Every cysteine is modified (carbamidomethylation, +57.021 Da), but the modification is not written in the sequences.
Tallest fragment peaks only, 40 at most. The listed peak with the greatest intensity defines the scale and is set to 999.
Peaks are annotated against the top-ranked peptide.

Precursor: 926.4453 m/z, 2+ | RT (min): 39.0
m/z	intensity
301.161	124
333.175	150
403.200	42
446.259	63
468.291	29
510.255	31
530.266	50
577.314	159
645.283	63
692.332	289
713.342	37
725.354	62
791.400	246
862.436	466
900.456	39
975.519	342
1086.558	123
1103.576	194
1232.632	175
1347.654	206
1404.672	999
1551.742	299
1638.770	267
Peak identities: y3 +ADK = 333.175 | y4 +L = 446.259 | y6 +DM = 692.332 | y7 +V = 791.400 | y8 +A = 862.436 | y9 +L = 975.519 | y10 +Q = 1103.576 | y11 +E = 1232.632 | y12 +D = 1347.654 | y13 +G = 1404.672 | y14 +F = 1551.742 | y15 +S = 1638.770 | y10-NH3 = 1086.558
ID: VNSFGDEQLAVDMLADK [0.99]
Molecular formula: C79H126N20O29S; Calculated mass: 1850.8720 Da; Precursor error: +2.2 ppm; Explained intensity: 86%; Cleavages seen: 12 of 16; Neutral mass: 1850.876 Da; Termini: one end was not made by the enzyme; Residues the ladder does not order: V1-N2, D12-M13, A15-K17

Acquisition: organism=Arabidopsis thaliana. Enzyme: trypsin. Data acquired on Q Exactive.